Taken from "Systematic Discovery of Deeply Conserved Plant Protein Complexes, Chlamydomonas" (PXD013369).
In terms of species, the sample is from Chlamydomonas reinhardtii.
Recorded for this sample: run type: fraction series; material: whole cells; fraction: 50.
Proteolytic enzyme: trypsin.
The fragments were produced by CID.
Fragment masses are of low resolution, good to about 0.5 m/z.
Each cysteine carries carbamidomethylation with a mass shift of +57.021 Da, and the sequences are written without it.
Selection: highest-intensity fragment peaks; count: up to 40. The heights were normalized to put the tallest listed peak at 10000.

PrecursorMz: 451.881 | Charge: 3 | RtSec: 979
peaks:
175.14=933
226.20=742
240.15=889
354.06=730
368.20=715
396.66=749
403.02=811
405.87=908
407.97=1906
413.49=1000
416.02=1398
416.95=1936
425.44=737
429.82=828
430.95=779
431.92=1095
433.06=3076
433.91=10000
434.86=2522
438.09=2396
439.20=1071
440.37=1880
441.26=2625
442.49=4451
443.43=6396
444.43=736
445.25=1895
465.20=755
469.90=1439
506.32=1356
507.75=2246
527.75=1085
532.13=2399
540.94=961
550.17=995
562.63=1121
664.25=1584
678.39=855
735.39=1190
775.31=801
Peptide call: DNLHYGNVEHR - 90%
PTMs: none
Chemical formula: C57H84N20O19
Theoretical neutral mass: 1352.6222 Da
Bonds covered: 5 of 10
Precursor neutral mass: 1352.621 Da
Order not shown by the fragments: D1-L3, Y5-N7, E9-H10
Identified fragments:
- 175.14: y1
- 441.26: y3
- 438.09: y7(2+)
- 506.32: y8(2+)
- 407.97: b7(2+)